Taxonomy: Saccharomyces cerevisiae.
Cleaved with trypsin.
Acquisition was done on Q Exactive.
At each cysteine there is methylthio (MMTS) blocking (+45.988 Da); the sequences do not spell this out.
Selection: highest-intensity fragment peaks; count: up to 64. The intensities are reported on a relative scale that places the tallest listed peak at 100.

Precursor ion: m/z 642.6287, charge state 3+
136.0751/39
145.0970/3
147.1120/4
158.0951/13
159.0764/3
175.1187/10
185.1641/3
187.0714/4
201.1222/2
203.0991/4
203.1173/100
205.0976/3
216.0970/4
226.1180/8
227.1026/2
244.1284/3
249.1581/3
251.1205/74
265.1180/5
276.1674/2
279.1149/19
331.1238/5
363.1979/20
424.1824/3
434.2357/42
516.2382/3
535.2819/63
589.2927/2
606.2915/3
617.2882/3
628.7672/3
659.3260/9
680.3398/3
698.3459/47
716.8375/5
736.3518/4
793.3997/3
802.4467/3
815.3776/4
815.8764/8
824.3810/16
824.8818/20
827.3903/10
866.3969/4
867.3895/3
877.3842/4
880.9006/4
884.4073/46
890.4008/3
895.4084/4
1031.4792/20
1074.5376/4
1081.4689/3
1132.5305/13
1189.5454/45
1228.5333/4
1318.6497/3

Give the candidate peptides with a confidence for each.
#1 FMTNDKGTFGEYTASTR: confident

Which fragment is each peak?
imm(Y) at 136.0751, y1-NH3 at 158.0951, internal GT at 159.0764, y1 at 175.1187, internal GE at 187.0714, internal FG at 205.0976, internal TN at 216.0970, internal DK at 244.1284, a2 at 251.1205, internal YT at 265.1180, y2 at 276.1674, b2 at 279.1149, internal TND at 331.1238, y3 at 363.1979, y4 at 434.2357, y9++ at 516.2382, y5 at 535.2819, y12++ at 659.3260, y6-H2O at 680.3398, y6 at 698.3459, y13++ at 716.8375, y15-H2O++ at 815.3776, y15-NH3++ at 815.8764, y15++ at 824.3810, y15++ isotope at 824.8818, y7 at 827.3903, y8-H2O at 866.3969, y8-NH3 at 867.3895, b8-H2O at 877.3842, y16-H2O++ at 880.9006, y8 at 884.4073, b8 at 895.4084, y9 at 1031.4792, b10-H2O at 1081.4689, y10 at 1132.5305, y11 at 1189.5454, b11 at 1228.5333

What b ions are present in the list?
b2, b8 and b11.